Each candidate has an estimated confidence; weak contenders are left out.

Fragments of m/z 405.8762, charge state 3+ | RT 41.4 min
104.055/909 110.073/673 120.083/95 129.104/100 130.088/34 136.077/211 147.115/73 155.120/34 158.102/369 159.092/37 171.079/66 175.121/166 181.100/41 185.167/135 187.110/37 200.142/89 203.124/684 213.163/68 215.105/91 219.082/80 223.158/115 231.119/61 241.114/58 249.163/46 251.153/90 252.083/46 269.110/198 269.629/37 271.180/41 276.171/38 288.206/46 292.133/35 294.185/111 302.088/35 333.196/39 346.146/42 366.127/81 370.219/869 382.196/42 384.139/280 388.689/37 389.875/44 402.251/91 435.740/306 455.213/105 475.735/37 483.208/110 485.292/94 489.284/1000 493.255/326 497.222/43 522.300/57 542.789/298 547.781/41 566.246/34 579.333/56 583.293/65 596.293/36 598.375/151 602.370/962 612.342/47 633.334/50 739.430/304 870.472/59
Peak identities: 175.121: y1, 288.206: y2, 402.251: y3, 489.284: y4, 602.370: y5, 739.430: y6, 370.219: y6++, 870.472: y7, 435.740: y7++, 493.255: y8++, 542.789: y9++, 231.119: b2, 346.146: b3, 271.180: y2-NH3, 203.124: a2, 187.110: internal-VD-CO, 215.105: internal-VD, 223.158: internal-HI-CO, 241.114: internal-MH-CO, 251.153: internal-HI, 269.110: internal-MH, 382.196: internal-MHI, 384.139: internal-DMH, 483.208: internal-VDMH, 497.222: internal-DMHI, 104.055: imm M, 110.073: imm H
Candidates, best first:
1) MVDMHISNLR 0.99
Elemental formula: C50H86N16O15S2; Monoisotopic mass: 1214.5900 Da; Precursor mass error: +13.8 ppm; Explained intensity: 74%; Precursor neutral mass: 1214.607 Da; Residues the ladder does not order: none

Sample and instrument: Recorded for this sample: material: bacterial cells; medium: meat simulation medium; time: exponential growth phase. The proteins had been digested by trypsin. For these measurements the instrument was Q Exactive HF-X and fragmentation was done by HCD.